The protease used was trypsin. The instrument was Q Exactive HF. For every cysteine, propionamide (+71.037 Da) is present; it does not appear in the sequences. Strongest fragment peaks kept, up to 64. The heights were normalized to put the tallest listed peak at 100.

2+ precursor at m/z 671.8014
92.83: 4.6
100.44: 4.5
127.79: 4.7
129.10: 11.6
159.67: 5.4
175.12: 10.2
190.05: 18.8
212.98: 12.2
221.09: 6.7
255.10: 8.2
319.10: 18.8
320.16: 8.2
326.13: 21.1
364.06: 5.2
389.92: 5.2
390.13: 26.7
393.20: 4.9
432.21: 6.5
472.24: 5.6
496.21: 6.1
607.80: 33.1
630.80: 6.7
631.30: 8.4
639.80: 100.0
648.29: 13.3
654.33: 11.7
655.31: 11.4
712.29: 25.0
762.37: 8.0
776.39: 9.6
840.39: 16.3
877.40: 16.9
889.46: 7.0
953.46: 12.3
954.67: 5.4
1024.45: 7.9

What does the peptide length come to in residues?
The peptide is 11 residues long.

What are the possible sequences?
[Acetyl]-M[Oxidation]EALKSESM[Oxidation]SR (confidence 99%)

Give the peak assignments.
y1 (175.12), y4 (496.21), y6 (712.29), y7 (840.39), y8 (953.46), b1 (190.05), b2 (319.10), b3 (390.13), b5 (631.30), y6-CH4SO (648.29), y7-CH4SO (776.39), b2-CH4SO (255.10), b3-CH4SO (326.13), precursor-CH4SO(2+) (639.80)